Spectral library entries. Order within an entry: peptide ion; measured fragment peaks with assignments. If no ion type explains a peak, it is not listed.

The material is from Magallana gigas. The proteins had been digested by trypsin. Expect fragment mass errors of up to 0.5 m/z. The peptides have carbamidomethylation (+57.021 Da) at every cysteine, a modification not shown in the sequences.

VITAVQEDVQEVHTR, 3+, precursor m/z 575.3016
185.16/2.3 <a2>
213.20/3.0 <b2>
314.31/2.6 <b3>
557.11/3.9 <y9(2+)>
620.74/4.5 <y10(2+)>
670.52/7.7 <y11(2+)>
697.08/12.7 <y12-18(2+)>
706.06/7.1 <y12(2+)>
756.61/100.0 <y13(2+)>
How sure: 99%

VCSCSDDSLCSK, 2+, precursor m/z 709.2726
234.21/3.6 <y2>
260.16/17.9 <b2>
347.26/3.7 <b3>
394.26/16.1 <y3>
489.18/5.1 <b4-18>
507.30/10.2 <y4 or b4>
570.92/27.1 <y10-18(2+)>
579.94/5.0 <y10(2+)>
594.26/21.0 <b5 or y5>
659.92/49.6 <y11(2+)>
700.48/56.0 <prec-18(2+)>
824.36/17.9 <y7>
825.35/5.6 <y7 isotope>
911.37/22.4 <y8 or b8>
1006.33/3.9 <b9-18>
1024.32/7.6 <b9>
1071.41/16.1 <y9>
1072.45/10.7 <y9 isotope>
1140.50/8.0 <y10-18>
1158.43/100.0 <y10>
1159.44/48.5 <y10 isotope>
1166.47/2.5 <b10-18>
1184.45/3.7 <b10>
1271.50/2.6 <b11>
How sure: 99%

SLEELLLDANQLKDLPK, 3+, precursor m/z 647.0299
459.29/2.3 <b4>
514.01/3.6 <y9(2+)>
554.27/2.3 <b5-18>
571.51/15.9 <y10(2+)>
572.32/6.4 <b5>
580.42/2.5 <y15(3+)>
628.03/22.1 <y11(2+)>
684.54/22.7 <y12(2+)>
741.11/12.9 <y13(2+)>
798.44/3.0 <b7>
805.63/24.3 <y14(2+)>
861.24/2.8 <y15-18(2+)>
870.18/100.0 <y15(2+)>
How sure: 99%

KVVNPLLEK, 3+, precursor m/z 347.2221
147.14/8.3 <y1>
269.77/19.9 <b5(2+)>
276.22/5.5 <y2>
300.41/14.8 <y5(2+)>
326.38/91.4 <b6(2+)>
389.30/100.0 <y3>
390.31/16.2 <y3 isotope>
441.31/10.4 <b4>
502.34/4.6 <y4>
538.29/15.7 <b5>
539.27/4.7 <b5 isotope>
How sure: 99%

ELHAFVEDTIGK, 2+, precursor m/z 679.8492
362.22/2.8 <b3-18>
380.25/2.3 <b3>
433.25/3.4 <b4-18>
451.25/2.9 <b4>
558.88/22.4 <y10(2+)>
580.25/4.1 <b5-18>
581.33/11.8 <b5-17>
582.31/3.1 <b5-17 isotope>
598.34/3.9 <b5>
644.25/3.8 <y6-18>
662.17/14.9 <y6>
663.01/5.5 <y6 isotope>
670.60/100.0 <prec-18(2+)>
761.36/7.6 <y7>
762.42/3.7 <y7 isotope>
908.41/9.2 <y8>
909.45/3.3 <y8 isotope>
979.40/10.2 <y9>
980.47/3.3 <y9 isotope>
How sure: 99%

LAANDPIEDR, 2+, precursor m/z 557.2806
185.14/8.9 <b2>
256.24/5.5 <b3>
290.31/8.6 <y2>
370.28/8.1 <b4>
419.30/7.8 <y3>
465.40/40.1 <y8(2+)>
468.25/9.0 <b5-17>
485.33/30.5 <b5>
486.30/7.2 <b5 isotope>
548.03/100.0 <prec-18(2+)>
629.42/75.2 <y5>
630.40/21.5 <y5 isotope>
744.42/23.4 <y6>
745.39/6.9 <y6 isotope>
824.50/5.0 <b8>
858.47/27.0 <y7>
859.42/11.1 <y7 isotope>
929.46/45.9 <y8>
930.52/18.5 <y8 isotope>
939.53/5.1 <b9>
1000.56/4.8 <y9>
How sure: 99%